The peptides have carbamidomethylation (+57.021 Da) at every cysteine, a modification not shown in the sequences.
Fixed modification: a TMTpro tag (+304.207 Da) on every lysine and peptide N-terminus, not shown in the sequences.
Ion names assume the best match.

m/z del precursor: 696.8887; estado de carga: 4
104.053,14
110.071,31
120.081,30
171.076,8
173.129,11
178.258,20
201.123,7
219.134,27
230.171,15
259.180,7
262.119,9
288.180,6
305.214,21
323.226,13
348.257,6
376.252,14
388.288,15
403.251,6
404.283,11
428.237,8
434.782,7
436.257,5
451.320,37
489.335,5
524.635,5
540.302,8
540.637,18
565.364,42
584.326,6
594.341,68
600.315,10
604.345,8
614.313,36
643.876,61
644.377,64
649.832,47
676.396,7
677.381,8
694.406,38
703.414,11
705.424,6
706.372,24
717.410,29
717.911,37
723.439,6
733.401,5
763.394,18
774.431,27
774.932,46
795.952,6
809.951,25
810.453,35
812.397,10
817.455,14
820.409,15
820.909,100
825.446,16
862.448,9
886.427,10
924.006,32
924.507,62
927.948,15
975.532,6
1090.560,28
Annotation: 104.053 = imm. M | 120.081 = imm. F | 305.214 = cleaved tag | 434.782 = b2++ | 436.257 = b1 | 451.320 = y1 | 565.364 = y2 | 594.341 = b5++ | 643.876 = b6++ | 644.377 = b6++ iso1 | 676.396 = y3-H2O | 677.381 = y3-NH3 | 694.406 = y3 | 717.410 = b7++ | 717.911 = b7++ iso1 | 774.431 = b8++ | 774.932 = b8++ iso1 | 809.951 = b9++ | 810.453 = b9++ iso1 | 825.446 = y4 | 924.006 = b11++ | 924.507 = b11++ iso1
Match: MKGFDVFNALDLMENK
Match probability: 99%
Chemical formula: C107[13C]21H205N23[15N]6O34S2; Calculated mass: 2783.5172 Da; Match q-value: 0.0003; Protein: Glycylpeptide N-tetradecanoyltransferase 1 (Nmt1, O70310); Protein positions: 444-459; Neutral mass: 2783.526 Da; Order not shown by the fragments: G3-D5, L10-D11

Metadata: The sample is from Mus musculus. Experimental condition: material: heart. Enzyme: trypsin. The spectra come from Orbitrap Fusion Lumos, and fragmentation was by HCD.